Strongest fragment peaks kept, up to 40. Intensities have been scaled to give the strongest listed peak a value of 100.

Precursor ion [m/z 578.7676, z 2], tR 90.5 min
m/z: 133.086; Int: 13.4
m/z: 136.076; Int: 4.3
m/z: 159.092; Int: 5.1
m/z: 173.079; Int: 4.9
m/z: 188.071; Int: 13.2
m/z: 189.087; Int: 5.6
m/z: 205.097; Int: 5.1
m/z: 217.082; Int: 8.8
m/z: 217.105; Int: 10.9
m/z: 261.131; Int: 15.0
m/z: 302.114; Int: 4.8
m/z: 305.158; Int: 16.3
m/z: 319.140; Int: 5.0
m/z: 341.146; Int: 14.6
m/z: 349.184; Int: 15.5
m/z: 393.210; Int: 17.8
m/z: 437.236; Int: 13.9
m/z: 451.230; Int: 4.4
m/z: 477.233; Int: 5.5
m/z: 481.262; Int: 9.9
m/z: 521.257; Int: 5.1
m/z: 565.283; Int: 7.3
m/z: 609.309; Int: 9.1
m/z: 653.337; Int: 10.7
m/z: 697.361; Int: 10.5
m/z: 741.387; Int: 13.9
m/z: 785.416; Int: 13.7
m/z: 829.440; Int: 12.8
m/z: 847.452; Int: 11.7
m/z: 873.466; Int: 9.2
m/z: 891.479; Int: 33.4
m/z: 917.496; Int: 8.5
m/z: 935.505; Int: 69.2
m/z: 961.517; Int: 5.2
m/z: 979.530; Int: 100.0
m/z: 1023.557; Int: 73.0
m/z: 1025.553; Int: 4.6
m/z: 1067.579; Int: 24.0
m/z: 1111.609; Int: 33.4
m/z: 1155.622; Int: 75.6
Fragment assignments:
y1+ +W	205.097
y2+ +N	319.140
b2+ +SE	217.082
y2-NH3+	302.114
a2+	189.087
imm(W)	159.092
Possible peptides: {"SEAPQDPLNW": "90%"}
Theoretical neutral mass: 1155.5197 Da
Matched intensity: 5%
Cleavages seen: 3 of 9
Protein match: Vacuolar ATPase assembly protein VMA22 (VMA22, Q96NT0)
Position in protein: 116-125
Precursor neutral mass: 1155.521 Da
Residues whose order the peaks leave open: S1-E2, A3-L8

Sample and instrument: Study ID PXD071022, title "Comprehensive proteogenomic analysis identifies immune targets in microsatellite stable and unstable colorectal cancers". The material is from Homo sapiens. The sample: material: primary tumor tissue (sigmoid colon); clinical group: colon adenocarcinoma; extract: HLA class I peptides (W6/32 immunoprecipitation). Was there a digestion step? No, the peptides were measured without protease treatment. The measurements were made on Orbitrap Ascend.